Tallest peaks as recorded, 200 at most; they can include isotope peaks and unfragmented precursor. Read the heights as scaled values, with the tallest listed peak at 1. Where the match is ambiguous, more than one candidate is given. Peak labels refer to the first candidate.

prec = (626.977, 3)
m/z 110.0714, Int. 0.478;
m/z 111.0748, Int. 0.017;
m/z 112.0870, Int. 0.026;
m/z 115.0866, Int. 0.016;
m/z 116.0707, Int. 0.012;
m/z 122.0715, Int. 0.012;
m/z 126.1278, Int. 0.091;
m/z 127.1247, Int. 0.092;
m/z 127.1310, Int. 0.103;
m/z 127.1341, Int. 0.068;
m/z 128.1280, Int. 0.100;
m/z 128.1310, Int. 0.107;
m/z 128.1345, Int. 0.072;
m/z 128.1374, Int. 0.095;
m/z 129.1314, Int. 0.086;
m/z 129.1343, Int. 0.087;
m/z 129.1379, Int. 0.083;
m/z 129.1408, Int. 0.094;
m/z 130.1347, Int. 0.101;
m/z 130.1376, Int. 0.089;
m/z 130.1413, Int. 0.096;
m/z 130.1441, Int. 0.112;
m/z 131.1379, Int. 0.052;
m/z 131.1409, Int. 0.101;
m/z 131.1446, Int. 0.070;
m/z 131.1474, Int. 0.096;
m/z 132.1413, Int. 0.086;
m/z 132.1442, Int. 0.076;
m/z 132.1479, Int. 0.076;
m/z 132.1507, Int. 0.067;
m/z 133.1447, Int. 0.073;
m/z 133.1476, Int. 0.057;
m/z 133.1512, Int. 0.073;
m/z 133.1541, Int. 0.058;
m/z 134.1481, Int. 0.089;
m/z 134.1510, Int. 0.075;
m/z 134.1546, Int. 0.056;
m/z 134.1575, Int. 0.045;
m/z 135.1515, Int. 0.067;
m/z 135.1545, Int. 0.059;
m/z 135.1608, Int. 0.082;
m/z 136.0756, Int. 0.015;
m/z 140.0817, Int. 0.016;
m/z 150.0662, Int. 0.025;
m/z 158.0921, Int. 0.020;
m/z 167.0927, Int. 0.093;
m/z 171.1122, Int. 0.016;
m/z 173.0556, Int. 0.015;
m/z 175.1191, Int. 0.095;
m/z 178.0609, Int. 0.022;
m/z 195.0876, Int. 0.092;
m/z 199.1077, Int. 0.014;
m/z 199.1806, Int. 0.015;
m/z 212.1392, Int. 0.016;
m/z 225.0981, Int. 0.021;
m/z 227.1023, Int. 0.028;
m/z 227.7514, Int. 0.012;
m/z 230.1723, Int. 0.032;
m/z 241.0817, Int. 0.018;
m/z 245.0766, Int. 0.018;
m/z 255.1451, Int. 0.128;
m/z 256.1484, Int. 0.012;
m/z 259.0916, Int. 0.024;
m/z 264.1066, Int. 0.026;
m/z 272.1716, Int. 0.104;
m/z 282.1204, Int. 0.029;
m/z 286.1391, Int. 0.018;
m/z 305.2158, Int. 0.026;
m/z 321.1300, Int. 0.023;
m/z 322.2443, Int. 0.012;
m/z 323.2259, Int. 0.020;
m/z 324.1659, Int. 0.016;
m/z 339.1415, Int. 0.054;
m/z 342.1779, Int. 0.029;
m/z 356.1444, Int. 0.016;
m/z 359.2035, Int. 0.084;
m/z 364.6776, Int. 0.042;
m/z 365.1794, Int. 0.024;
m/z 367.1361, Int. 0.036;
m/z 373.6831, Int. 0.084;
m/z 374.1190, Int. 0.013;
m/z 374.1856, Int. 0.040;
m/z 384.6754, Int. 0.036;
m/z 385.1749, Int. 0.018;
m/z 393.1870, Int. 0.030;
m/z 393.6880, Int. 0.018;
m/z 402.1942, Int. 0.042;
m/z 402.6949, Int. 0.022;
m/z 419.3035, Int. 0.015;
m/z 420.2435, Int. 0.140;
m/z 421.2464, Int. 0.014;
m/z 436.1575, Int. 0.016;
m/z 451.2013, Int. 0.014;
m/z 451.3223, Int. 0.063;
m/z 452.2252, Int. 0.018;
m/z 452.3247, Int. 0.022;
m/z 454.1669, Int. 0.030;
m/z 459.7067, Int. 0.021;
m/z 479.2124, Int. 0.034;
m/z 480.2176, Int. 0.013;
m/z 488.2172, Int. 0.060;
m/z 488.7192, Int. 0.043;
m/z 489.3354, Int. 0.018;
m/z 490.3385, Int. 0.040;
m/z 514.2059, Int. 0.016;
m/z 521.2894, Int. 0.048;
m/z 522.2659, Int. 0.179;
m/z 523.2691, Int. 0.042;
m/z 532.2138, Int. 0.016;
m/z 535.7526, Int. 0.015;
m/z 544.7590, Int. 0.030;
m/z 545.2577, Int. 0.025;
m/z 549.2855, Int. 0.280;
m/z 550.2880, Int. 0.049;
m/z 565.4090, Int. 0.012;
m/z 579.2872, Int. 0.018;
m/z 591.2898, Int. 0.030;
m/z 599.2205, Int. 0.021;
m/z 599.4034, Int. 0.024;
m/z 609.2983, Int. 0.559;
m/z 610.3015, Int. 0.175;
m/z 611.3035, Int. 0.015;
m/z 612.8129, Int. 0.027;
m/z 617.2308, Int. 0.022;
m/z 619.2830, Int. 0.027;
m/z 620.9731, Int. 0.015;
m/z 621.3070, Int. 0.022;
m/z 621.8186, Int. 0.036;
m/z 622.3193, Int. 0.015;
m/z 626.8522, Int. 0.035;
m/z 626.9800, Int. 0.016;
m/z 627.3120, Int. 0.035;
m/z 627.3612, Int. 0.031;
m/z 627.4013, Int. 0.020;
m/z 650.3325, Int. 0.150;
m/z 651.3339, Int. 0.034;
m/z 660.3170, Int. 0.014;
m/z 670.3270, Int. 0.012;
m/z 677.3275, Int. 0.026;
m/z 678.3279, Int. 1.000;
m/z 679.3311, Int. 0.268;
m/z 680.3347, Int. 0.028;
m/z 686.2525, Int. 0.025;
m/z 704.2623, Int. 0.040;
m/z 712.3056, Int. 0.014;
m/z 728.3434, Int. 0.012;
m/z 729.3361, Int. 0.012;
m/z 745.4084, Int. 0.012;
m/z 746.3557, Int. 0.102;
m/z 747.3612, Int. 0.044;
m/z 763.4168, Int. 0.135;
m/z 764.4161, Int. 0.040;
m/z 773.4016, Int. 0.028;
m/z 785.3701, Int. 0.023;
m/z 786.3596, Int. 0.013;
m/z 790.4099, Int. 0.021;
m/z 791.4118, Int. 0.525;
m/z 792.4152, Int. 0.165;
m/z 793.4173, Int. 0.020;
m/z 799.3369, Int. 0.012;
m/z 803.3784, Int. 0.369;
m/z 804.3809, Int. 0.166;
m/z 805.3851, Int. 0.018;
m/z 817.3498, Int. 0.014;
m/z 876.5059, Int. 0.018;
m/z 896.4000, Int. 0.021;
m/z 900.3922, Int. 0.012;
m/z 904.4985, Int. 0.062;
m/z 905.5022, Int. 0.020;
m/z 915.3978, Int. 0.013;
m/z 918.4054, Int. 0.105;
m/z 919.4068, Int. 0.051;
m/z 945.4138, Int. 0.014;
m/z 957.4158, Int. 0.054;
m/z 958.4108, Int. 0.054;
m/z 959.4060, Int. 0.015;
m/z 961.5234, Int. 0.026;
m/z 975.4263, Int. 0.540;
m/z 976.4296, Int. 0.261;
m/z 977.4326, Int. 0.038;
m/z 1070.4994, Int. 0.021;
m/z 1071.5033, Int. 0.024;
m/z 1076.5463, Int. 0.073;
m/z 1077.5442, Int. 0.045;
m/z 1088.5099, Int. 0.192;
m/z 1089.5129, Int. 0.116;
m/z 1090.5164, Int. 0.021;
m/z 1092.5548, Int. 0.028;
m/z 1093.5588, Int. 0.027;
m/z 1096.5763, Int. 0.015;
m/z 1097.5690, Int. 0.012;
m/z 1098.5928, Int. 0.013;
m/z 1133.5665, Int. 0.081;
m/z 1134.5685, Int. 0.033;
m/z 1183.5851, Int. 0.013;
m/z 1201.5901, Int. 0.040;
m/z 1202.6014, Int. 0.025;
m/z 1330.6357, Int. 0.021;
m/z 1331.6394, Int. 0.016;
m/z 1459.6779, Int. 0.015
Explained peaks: 175.12: y1, 272.17: y2, 359.20: y3, 522.27: y4, 609.30: y5, 746.36: y6, 373.68: y6^2, 803.38: y7, 402.19: y7^2, 918.41: y8, 459.71: y8^2, 975.43: y9, 488.22: y9^2, 1088.51: y10, 544.76: y10^2, 1201.59: y11, 1330.64: y12, 1459.68: y13, 420.24: b1, 549.29: b2, 678.33: b3, 791.41: b4, 904.50: b5, 961.52: b6, 1076.55: b7, 1133.57: b8, 158.09: y1-17, 255.15: y2-17, 342.18: y3-17, 591.29: y5-18, 728.34: y6-18, 729.34: y6-17, 364.68: y6-18^2, 785.37: y7-18, 786.36: y7-17, 393.19: y7-18^2, 900.39: y8-18, 957.42: y9-18, 958.41: y9-17, 479.21: y9-18^2, 1070.50: y10-18, 535.75: y10-18^2, 1183.59: y11-18, 660.32: b3-18, 773.40: b4-18, 670.33: b10-18^2, 521.29: a2, 650.33: a3, 763.42: a4, 620.97: precursor-18^3, 621.31: precursor-17^3, 626.98: precursor^3, 167.09: GH-28 internal, 171.11: LG internal, 173.06: GD internal, 195.09: GH internal, 225.10: HS internal, 241.08: EE-18 internal, 259.09: EE internal, 264.11: GHS-18 internal, 282.12: GHS internal, 286.14: LGD internal, 367.14: GDGH internal, 110.07: imm. H, 112.09: imm. R-17, 136.08: imm. Y, 305.22: intact tag, 126.13: reporter, 127.12: reporter, 127.13: reporter, 127.13: reporter, 128.13: reporter, 128.13: reporter, 128.13: reporter, 128.14: reporter, 129.13: reporter, 129.13: reporter, 129.14: reporter, 129.14: reporter, 130.13: reporter, 130.14: reporter, 130.14: reporter, 130.14: reporter, 131.14: reporter, 131.14: reporter, 131.14: reporter, 131.15: reporter, 132.14: reporter, 132.14: reporter, 132.15: reporter, 132.15: reporter, 133.14: reporter, 133.15: reporter, 133.15: reporter, 133.15: reporter, 134.15: reporter, 134.15: reporter, 134.15: reporter, 134.16: reporter, 135.15: reporter, 135.15: reporter, 135.16: reporter, 111.07: imm. H+i, 256.15: y2-17+i, 365.18: y6-18^2+i, 374.19: y6^2+i, 393.69: y7-18^2+i, 402.69: y7^2+i, 421.25: b1+i, 488.72: y9^2+i, 523.27: y4+i, 545.26: y10^2+i, 550.29: b2+i, 610.30: y5+i, 611.30: y5+2i, 627.31: precursor^3+i, 651.33: a3+i, 679.33: b3+i, 680.33: b3+2i, 747.36: y6+i, 764.42: a4+i, 792.42: b4+i, 793.42: b4+2i, 804.38: y7+i, 805.39: y7+2i, 905.50: b5+i, 919.41: y8+i, 959.41: y9-17+i, 976.43: y9+i, 977.43: y9+2i, 1071.50: y10-18+i, 1077.54: b7+i, 1089.51: y10+i, 1090.52: y10+2i, 1134.57: b8+i, 1202.60: y11+i, 1331.64: y12+i
Proposed sequence: (+304.21)-DEELLGDGHSYSPR, 99%
Matched intensity: 90%; Bond coverage: 13 of 13; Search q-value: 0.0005; From protein: Proteasome subunit beta type-4 (PSMB4, P28070); Location: 118-131

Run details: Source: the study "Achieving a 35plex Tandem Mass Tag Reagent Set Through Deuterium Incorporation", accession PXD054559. The sample analysed here came from Homo sapiens. Recorded for this sample: material: cells. Cleavage enzyme: trypsin. How were the ions fragmented? By HCD.